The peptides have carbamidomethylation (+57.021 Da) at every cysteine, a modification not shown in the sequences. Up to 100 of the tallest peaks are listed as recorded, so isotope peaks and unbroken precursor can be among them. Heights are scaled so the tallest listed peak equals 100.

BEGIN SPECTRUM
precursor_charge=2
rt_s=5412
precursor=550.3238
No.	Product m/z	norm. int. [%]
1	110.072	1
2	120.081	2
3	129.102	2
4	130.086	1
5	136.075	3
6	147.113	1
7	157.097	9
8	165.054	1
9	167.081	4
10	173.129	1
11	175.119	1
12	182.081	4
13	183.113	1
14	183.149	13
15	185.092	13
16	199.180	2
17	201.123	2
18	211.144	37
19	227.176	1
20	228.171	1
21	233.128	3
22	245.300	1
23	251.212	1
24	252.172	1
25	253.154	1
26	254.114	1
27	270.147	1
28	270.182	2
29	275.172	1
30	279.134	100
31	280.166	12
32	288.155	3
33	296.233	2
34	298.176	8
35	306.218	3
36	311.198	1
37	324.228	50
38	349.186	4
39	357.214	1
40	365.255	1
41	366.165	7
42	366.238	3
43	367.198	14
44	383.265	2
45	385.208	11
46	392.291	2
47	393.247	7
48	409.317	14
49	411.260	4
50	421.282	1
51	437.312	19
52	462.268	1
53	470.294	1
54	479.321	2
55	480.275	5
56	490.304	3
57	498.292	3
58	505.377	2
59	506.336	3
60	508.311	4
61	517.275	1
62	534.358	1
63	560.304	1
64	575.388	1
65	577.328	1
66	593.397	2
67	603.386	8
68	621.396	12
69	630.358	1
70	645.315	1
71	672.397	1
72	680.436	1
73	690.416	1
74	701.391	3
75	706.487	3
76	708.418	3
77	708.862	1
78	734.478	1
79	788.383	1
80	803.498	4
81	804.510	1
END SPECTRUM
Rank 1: IPLLPSISPY (0.99)
Formula: C54H86N10O14; Monoisotopic mass: 1098.6325 Da; Share of listed intensity explained: 80%; Bonds covered: 7 of 9; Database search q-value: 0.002; Organism: Apis mellifera; Precursor neutral mass: 1098.633 Da; Peptide ends: one end was not made by the enzyme; Residues the ladder does not order: I1-P2, P5-S6
Fragment matches: imm(Y) (136.08), internal-PS-CO (157.10), internal-PS-H2O (167.08), internal-SI-CO (173.13), y1 (182.08), internal-SI-H2O (183.11), a2 (183.15), internal-PS (185.09), internal-LL-CO (199.18), internal-SI (201.12), b2 (211.14), internal-LL (227.18), internal-SIS-H2O (270.15), y2 (279.13), internal-LPS-H2O (280.17), internal-SIS (288.16), a3 (296.23), internal-LPS (298.18), b3-H2O (306.22), b3 (324.23), y3 (366.17), internal-PSIS (385.21), a4 (409.32), internal-LLPS (411.26), internal-PLLP (421.28), b4 (437.31), internal-PLLPS (508.31), a6 (593.40), b6-H2O (603.39), b6 (621.40), a7 (706.49), b7 (734.48), b8-H2O (803.50)

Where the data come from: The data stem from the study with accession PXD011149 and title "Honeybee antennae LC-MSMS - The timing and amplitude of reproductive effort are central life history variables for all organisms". Species: Apis mellifera. Protease used: trypsin. The mass spectrometer used for acquisition was Q Exactive.